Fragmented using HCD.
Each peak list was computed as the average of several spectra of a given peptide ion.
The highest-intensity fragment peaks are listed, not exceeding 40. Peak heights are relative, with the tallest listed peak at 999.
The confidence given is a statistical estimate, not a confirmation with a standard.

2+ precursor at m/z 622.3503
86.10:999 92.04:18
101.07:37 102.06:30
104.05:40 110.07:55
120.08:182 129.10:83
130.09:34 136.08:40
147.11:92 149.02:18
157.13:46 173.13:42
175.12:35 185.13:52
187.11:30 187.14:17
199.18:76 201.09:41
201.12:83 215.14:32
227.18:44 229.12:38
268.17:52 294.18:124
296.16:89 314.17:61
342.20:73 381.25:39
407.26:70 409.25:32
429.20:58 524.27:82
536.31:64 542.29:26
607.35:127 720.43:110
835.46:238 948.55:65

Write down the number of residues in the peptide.
It has 11 residues.

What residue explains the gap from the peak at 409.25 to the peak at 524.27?
The residue mass of aspartate (D) is 115.03, which matches the gap of 115.02.

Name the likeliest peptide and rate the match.
Q[Gln->pyro-Glu]ALLDIAELFK
Confidence in the match: 99%

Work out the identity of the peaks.
86.10 (immonium L/I), 835.46 (y7), 120.08 (immonium F), 607.35 (y5), 294.18 (y2), 720.43 (y6), 147.11 (y1), 296.16 (b3), 201.12 (internal-LD-CO), 129.10 (y1-H2O), 524.27 (b5), 199.18 (internal-LL-CO), 342.20 (internal-LLD), 407.26 (y3), 948.55 (y8), 536.31 (y4), 314.17 (internal-IAE), 429.20 (internal-DIAE), 185.13 (internal-AL), 268.17 (a3), 157.13 (internal-AL-CO), 227.18 (internal-LL), 201.09 (internal-AE), 381.25 (a4), 229.12 (internal-LD), 130.09 (y1-NH3), 409.25 (b4), 102.06 (immonium E)